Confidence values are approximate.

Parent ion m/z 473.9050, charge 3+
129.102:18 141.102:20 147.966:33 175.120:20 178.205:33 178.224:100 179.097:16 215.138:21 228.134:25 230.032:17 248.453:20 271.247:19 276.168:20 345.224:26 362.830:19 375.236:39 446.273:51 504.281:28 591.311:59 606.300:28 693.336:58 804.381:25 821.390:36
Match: LNEK(+114.04)QSC(+57.02)TVAR
Chance of being right: 99%
Theoretical neutral mass: 1418.6936 Da
Intensity explained: 33%
Cleavages seen: 7 of 10
Protein: 55 kDa erythrocyte membrane protein (MPP1, Q00013)
Organism: Homo sapiens
Measured neutral mass: 1418.693 Da
Residues whose order the peaks leave open: L1-N2, E3-K4, V9-A10
Matched peaks: 175.120 = y1 | 228.134 = b2 | 345.224 = y3 | 446.273 = y4 | 606.300 = y5 | 693.336 = y6 | 821.390 = y7

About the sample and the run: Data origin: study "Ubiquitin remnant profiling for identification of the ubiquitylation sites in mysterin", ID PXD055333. organism=Homo sapiens. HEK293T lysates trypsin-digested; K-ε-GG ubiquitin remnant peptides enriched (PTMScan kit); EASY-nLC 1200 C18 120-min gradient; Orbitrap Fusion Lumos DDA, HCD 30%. Experimental condition: strain: HEK293T; material: cells; genotype: mysterin RING finger and ATPase mutant (H4014N/K2426A/K2775A) overexpression; extract: K-ε-GG ubiquitin remnant peptide enrichment. Protein digestion was performed with trypsin. Note that the data were acquired on Orbitrap Fusion Lumos with HCD fragmentation.